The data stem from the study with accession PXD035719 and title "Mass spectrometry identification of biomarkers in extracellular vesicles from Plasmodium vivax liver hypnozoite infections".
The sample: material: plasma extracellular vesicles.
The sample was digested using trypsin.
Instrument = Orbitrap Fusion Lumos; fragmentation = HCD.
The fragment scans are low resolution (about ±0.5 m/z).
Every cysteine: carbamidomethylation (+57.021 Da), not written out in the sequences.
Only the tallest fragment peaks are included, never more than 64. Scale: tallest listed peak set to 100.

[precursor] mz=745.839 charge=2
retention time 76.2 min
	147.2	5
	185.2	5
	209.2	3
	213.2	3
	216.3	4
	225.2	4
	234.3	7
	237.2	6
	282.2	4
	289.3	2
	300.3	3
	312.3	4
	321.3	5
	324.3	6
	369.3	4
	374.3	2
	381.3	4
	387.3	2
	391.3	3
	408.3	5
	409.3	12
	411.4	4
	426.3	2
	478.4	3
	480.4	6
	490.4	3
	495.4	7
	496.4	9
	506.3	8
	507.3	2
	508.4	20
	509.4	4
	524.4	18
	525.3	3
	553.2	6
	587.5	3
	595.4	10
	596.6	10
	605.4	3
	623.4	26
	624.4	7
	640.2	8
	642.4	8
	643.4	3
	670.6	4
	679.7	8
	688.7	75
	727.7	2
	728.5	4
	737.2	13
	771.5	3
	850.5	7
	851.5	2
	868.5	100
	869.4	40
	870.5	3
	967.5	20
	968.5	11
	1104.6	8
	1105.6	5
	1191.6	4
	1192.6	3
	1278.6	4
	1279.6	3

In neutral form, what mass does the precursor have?
The expression (m/z − 1.00728) × 2 evaluates to 1489.663 Da.

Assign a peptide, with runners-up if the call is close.
DPSSHVPEFSSSSK 0.99

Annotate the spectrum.
y_8 = 868.5; y_13^2 = 688.7; y_8 iso1 = 869.4; b_6 = 623.4; y_9 = 967.5; b_5 = 524.4; precursor-18^2 = 737.2; y_9 iso1 = 968.5; a_6 = 595.4; a_5 = 496.4; y_10 = 1104.6; y_12^2 = 640.2; b_5-18 = 506.3; y_6 = 642.4; y_2 = 234.3; y_8-18 = 850.5; y_5 = 495.4; y_4 = 408.3; a_2 = 185.2; y_1 = 147.2; y_10 iso1 = 1105.6; y_3 = 321.3; y_11 = 1191.6; y_12 = 1278.6; b_4-18 = 369.3; b_3-18 = 282.2; y_2-18 = 216.3; b_5 iso1 = 525.3; y_4-17 = 391.3; b_6-18 = 605.4; b_2 = 213.2; b_3 = 300.3; y_12 iso1 = 1279.6; y_7 = 771.5; y_6 iso1 = 643.4; y_11 iso1 = 1192.6; y_5-17 = 478.4; b_4 = 387.3

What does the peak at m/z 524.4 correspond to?
m/z 524.4 is labelled b_5, which refers to the first 5 residues (DPSSH), charge 1+.